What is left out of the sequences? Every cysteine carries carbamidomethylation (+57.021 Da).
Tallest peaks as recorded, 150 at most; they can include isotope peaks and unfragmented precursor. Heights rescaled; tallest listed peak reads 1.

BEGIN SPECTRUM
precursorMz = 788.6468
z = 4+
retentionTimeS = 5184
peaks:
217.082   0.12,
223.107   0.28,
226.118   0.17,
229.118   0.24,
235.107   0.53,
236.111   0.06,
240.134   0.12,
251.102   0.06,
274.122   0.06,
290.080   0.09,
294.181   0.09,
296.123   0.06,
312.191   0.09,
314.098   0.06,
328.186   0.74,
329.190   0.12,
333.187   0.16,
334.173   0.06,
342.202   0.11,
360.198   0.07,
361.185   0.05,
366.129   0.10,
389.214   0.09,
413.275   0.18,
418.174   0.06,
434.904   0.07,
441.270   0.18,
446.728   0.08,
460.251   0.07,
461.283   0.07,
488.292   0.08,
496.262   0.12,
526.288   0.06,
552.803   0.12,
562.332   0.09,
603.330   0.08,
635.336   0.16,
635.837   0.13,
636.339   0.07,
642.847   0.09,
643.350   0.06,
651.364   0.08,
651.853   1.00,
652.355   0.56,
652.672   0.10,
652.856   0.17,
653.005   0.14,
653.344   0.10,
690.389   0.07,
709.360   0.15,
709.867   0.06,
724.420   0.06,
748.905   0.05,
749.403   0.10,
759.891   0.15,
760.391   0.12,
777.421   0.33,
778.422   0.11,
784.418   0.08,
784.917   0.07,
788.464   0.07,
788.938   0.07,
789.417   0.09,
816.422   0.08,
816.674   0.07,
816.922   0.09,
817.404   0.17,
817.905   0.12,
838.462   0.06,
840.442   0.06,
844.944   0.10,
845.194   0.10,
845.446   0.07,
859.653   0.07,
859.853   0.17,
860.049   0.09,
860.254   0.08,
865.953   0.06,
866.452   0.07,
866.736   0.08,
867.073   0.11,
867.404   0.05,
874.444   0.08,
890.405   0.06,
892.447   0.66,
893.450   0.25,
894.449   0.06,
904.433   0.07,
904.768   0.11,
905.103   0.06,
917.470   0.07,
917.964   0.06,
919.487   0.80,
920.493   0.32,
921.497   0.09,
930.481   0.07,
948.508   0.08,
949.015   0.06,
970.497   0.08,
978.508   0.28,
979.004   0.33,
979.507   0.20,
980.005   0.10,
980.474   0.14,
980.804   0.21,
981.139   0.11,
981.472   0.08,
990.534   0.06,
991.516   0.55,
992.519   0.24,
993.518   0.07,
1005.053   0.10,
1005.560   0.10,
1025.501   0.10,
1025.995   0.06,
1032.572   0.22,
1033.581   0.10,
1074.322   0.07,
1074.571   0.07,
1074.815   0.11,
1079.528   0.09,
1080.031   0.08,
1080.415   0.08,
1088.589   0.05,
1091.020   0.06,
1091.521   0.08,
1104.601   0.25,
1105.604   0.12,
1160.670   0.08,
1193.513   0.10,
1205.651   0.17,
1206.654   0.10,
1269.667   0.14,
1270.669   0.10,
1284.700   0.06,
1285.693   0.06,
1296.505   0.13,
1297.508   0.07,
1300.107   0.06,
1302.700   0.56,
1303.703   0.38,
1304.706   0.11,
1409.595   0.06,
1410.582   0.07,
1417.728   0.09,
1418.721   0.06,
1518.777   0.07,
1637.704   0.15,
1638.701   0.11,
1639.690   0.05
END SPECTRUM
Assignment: LVDIICEKMSESLDTDPTLVN[Deamidated]SQTKGTR - 90%
Modifications: deamidation on N21
Theoretical neutral mass: 3150.5424 Da
Explained intensity: 52%
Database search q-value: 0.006
Order taken from the database: L1-V2, C6-K8, S10-E11, S12-T15, G26-R28
Ions assigned: 217.082 (int(SE)) | 229.118 (int(DI)) | 274.122 (int(IC)) | 290.080 (int(CE)) | 294.181 (int(PTL-H2O)) | 312.191 (int(PTL)) | 328.186 (b3+) | 329.190 (b3+ M+1) | 333.187 (y3+) | 342.202 (int(DII)) | 389.214 (y7++) | 413.275 (a4+) | 418.174 (int(CEK)) | 434.904 (y12+++) | 441.270 (b4+) | 446.728 (y8++) | 461.283 (y4+) | 496.262 (y9++) | 526.288 (int(PTLVN[Deamidated])) | 552.803 (y10++) | 562.332 (y5+) | 603.330 (y11++) | 642.847 (y12-H2O++) | 643.350 (y12-H2O++ M+1) | 651.853 (y12++) | 652.355 (y12++ M+1) | 652.856 (y12++ M+2) | 690.389 (y6+) | 777.421 (y7+) | 778.422 (y7+ M+1) | 866.736 (y23+++) | 867.073 (y23+++ M+1) | 867.404 (y23+++ M+2) | 874.444 (y8-H2O+) | 892.447 (y8+) | 893.450 (y8+ M+1) | 894.449 (y8+ M+2) | 904.433 (y24+++) | 904.768 (y24+++ M+1) | 905.103 (y24+++ M+2) | 917.470 (y17++) | 917.964 (y17++ M+1) | 980.474 (y26+++) | 980.804 (y26+++ M+1) | 981.139 (y26+++ M+2) | 981.472 (y26+++ M+3) | 991.516 (y9+) | 992.519 (y9+ M+1) | 993.518 (y9+ M+2) | 1025.501 (y19++) | 1025.995 (y19++ M+1) | 1091.020 (y20++) | 1091.521 (y20++ M+1) | 1104.601 (y10+) | 1105.604 (y10+ M+1) | 1205.651 (y11+) | 1206.654 (y11+ M+1) | 1284.700 (y12-H2O+) | 1285.693 (y12-H2O+ M+1) | 1302.700 (y12+) | 1303.703 (y12+ M+1) | 1304.706 (y12+ M+2) | 1417.728 (y13+) | 1418.721 (y13+ M+1)

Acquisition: Species listed for the study: Homo sapiens and Doryteuthis pealeii. Protein cleavage by trypsin. Precursors were fragmented using HCD; instrument: Orbitrap Exploris 480.